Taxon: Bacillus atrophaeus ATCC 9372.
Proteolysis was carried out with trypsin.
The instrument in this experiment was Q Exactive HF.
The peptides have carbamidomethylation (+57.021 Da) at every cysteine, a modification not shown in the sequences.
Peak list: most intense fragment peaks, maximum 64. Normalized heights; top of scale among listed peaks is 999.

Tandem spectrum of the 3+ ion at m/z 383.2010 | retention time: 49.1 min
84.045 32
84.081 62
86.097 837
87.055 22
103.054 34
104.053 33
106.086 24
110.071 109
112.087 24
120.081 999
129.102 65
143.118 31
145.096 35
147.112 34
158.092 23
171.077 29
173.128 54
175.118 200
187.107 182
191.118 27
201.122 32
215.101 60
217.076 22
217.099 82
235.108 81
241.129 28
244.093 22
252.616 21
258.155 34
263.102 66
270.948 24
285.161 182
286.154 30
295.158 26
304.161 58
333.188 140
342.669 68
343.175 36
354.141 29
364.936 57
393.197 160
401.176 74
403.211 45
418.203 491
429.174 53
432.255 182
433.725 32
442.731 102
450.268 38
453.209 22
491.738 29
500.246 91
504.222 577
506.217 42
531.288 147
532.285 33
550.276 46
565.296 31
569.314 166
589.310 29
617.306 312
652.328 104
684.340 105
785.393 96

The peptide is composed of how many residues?
Its length is 9 residues.

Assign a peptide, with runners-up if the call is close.
#1 TRMDLLNER | almost certain, 99%

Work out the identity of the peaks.
84.045 = E-H2O immonium; 86.097 = L/I immonium; 87.055 = N immonium; 104.053 = M immonium; 112.087 = R-NH3 immonium; 158.092 = y1-NH3+; 175.118 = y1+; 241.129 = b2-NH3+; 244.093 = internal-NE; 252.616 = b4++; 258.155 = b2+; 286.154 = y2-H2O+; 304.161 = y2+; 401.176 = y3-NH3+; 418.203 = y3+; 504.222 = b4+; 531.288 = y4+; 589.310 = a5+; 617.306 = b5+
Apparently also in the isolation window: FDVTDHVTGR [z=3] - 263.102 = b2+; 333.188 = y3+; 432.255 = y4+; 569.314 = y5+; 684.340 = y6+; 785.393 = y7+